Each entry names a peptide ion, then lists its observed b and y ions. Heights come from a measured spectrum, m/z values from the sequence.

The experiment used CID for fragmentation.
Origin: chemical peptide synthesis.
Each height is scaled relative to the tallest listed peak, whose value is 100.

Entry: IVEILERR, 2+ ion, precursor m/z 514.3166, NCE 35
(175.119,59%) "y1"
(213.160,25%) "b2"
(287.177,4%) "y4^2"
(331.220,100%) "y2"
(342.202,35%) "b3"
(343.719,66%) "y5^2"
(408.240,22%) "y6^2"
(427.261,14%) "b7^2"
(455.286,27%) "b4"
(457.775,31%) "y7^2"
(460.263,16%) "y3"
(568.370,9%) "b5"
(573.347,15%) "y4"
(686.431,12%) "y5"
(697.413,24%) "b6"
(815.473,22%) "y6"
(853.514,35%) "b7"
(914.542,3%) "y7"

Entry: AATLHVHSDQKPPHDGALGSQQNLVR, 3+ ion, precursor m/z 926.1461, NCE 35
(466.733,4%) "b9^2"
(494.272,10%) "b5"
(593.341,17%) "b6"
(594.810,6%) "b11^2"
(629.373,3%) "y5"
(643.336,2%) "b12^2"
(697.860,19%) "y13^2"
(730.399,9%) "b7"
(746.387,7%) "y14^2"
(757.432,3%) "y6"
(760.392,9%) "b14^2"
(794.913,100%) "y15^2"
(817.432,23%) "b8"
(844.464,4%) "y7"
(846.416,4%) "b16^2"
(858.961,12%) "y16^2"
(881.935,6%) "b17^2"
(901.485,18%) "y8"
(932.458,9%) "b9"
(938.477,3%) "b18^2"
(966.987,2%) "b19^2"
(980.503,6%) "y18^2"
(1014.569,10%) "y9"
(1024.019,19%) "y19^2"
(1060.517,7%) "b10"
(1074.533,2%) "b21^2"
(1085.606,4%) "y10"
(1092.549,55%) "y20^2"
(1138.562,1%) "b22^2"
(1142.083,15%) "y21^2"
(1142.628,67%) "y11"
(1188.612,30%) "b11"
(1195.583,1%) "b23^2"
(1210.613,14%) "y22^2"
(1252.125,2%) "b24^2"
(1257.655,12%) "y12"
(1267.155,2%) "y23^2"
(1301.660,6%) "b25^2"
(1394.714,2%) "y13"
(1491.766,5%) "y14"
(1588.819,11%) "y15"

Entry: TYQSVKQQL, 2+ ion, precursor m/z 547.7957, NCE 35
(260.160,6%) "y2"
(265.118,33%) "b2"
(354.190,2%) "b6^2"
(388.219,8%) "y3"
(393.177,15%) "b3"
(415.740,45%) "y7^2"
(418.219,9%) "b7^2"
(480.209,12%) "b4"
(482.248,100%) "b8^2"
(497.272,5%) "y8^2"
(516.314,74%) "y4"
(579.277,21%) "b5"
(615.382,16%) "y5"
(702.414,60%) "y6"
(707.372,5%) "b6"
(830.473,52%) "y7"
(835.431,27%) "b7"
(963.489,8%) "b8"

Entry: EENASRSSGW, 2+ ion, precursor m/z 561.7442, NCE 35
(205.097,34%) "y1"
(259.092,9%) "b2"
(262.119,44%) "y2"
(349.151,12%) "y3"
(373.135,2%) "b3"
(431.188,1%) "b8^2"
(432.702,15%) "y8^2"
(436.183,28%) "y4"
(444.173,9%) "b4"
(459.699,4%) "b9^2"
(497.223,2%) "y9^2"
(531.205,13%) "b5"
(592.284,32%) "y5"
(679.316,100%) "y6"
(687.306,11%) "b6"
(750.353,24%) "y7"
(774.338,8%) "b7"
(861.370,15%) "b8"
(864.396,30%) "y8"
(918.391,19%) "b9"

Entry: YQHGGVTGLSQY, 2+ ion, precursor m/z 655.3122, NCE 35
(292.129,17%) "b2"
(310.140,10%) "y2"
(397.172,24%) "y3"
(429.188,7%) "b3"
(457.230,10%) "b9^2"
(500.746,17%) "b10^2"
(509.751,17%) "y10^2"
(510.256,3%) "y4"
(543.231,3%) "b5"
(564.775,100%) "b11^2"
(567.277,10%) "y5"
(642.299,28%) "b6"
(668.325,14%) "y6"
(743.347,17%) "b7"
(800.369,7%) "b8"
(881.436,3%) "y9"
(913.453,79%) "b9"
(1000.485,28%) "b10"
(1128.543,24%) "b11"

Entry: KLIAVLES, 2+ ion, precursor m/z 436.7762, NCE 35
(235.092,6%) "y2"
(242.186,2%) "b2"
(319.734,3%) "b6^2"
(348.177,71%) "y3"
(355.270,11%) "b3"
(384.255,16%) "b7^2"
(426.307,5%) "b4"
(447.245,3%) "y4"
(518.282,10%) "y5"
(525.376,100%) "b5"
(631.366,2%) "y6"
(638.460,19%) "b6"
(767.503,35%) "b7"

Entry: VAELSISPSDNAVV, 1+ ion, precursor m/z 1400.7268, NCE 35
(613.356,3%) "b6"
(700.388,3%) "b7"
(701.346,81%) "y7"
(788.378,100%) "y8"
(901.463,9%) "y9"
(988.495,14%) "y10"
(999.499,9%) "b10"
(1101.579,19%) "y11"
(1113.542,10%) "b11"
(1184.579,68%) "b12"
(1230.621,17%) "y12"
(1283.648,94%) "b13"

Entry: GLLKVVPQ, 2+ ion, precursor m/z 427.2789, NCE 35
(147.076,4%) "y1"
(171.113,5%) "b2"
(244.129,100%) "y2"
(284.197,4%) "b3"
(285.684,1%) "y5^2"
(342.226,4%) "y6^2"
(343.198,5%) "y3"
(354.244,3%) "b7^2"
(398.768,2%) "y7^2"
(412.292,5%) "b4"
(442.266,2%) "y4"
(511.360,5%) "b5"
(570.361,7%) "y5"
(610.429,96%) "b6"
(683.445,19%) "y6"
(707.481,5%) "b7"

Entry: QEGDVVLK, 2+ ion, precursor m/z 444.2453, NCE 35
(147.113,5%) "y1"
(258.108,3%) "b2"
(260.197,12%) "y2"
(315.130,2%) "b3"
(359.265,13%) "y3"
(430.157,2%) "b4"
(458.334,11%) "y4"
(573.361,2%) "y5"
(628.294,39%) "b6"
(630.382,12%) "y6"
(741.378,100%) "b7"